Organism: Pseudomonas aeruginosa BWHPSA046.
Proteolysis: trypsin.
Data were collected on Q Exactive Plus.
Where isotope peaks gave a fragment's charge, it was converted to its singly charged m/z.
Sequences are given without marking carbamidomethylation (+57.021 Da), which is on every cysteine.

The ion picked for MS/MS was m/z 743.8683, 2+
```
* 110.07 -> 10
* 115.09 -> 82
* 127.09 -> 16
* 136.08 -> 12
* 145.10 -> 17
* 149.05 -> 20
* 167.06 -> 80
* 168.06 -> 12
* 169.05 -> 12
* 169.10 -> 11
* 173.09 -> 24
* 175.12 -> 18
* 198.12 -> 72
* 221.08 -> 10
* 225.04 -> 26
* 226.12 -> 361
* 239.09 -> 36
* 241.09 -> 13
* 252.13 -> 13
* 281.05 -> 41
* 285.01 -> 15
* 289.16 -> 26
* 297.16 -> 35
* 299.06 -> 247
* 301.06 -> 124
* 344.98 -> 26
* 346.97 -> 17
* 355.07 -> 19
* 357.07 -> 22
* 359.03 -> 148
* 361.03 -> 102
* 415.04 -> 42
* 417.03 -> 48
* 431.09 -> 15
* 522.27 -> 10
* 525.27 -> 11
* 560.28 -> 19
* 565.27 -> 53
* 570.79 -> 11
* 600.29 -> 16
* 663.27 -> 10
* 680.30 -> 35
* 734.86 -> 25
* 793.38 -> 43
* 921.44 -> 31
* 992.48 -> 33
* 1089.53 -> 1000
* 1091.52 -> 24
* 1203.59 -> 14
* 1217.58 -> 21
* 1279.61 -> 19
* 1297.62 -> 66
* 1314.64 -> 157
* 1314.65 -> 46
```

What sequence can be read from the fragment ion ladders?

Converting the precursor at m/z 743.8683 (2+) to neutral mass gives 1485.722 Da.

Reading the y ions from the C-terminus, with water plus a proton (19.018) as the start:
y1 175.12: +156.10 = R
y2 289.16: +114.04 = N
y4 565.27: +276.11 = a mass that would fit E + F
y5 680.30: +115.03 = D
y6 793.38: +113.08 = L/I
y7 921.44: +128.06 = Q
y8 992.48: +71.04 = A
y9 1089.53: +97.05 = P
y10 1217.58: +128.05 = Q
y11 1314.64: +97.06 = P
What remains between the final y ion and the whole peptide (MH+)? 172.09 = a mass that would fit A + T

Reading, N- to C-terminus: <gap 172.09>PQPAQLD<gap 276.11>NR (unresolved stretches are given as masses). L is written for L/I.

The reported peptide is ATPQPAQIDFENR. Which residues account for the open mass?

AT weighs 172.085, for the gap of 172.09.
FE weighs 276.111, for the gap of 276.11.
The peptide's calculated mass is 1485.721 Da.

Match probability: 0.99
Peak annotations:
- y9, 1089.53
- int(PQ), 226.12
- y11, 1314.64
- int(PQ-CO), 198.12
- y11-NH3, 1297.62
- y4, 565.27
- y6, 793.38
- int(QPA), 297.16
- y5, 680.30
- y8, 992.48
- y7, 921.44
- y2, 289.16
- precursor-H2O++, 734.86
- b2, 173.09
- y10, 1217.58
- y1, 175.12
- a2, 145.10
- y10-H2O++, 600.29
- b3-H2O, 252.13
- int(PA), 169.10
- int(PAQID), 525.27
- y5-NH3, 663.27
- int(PQPAQ), 522.27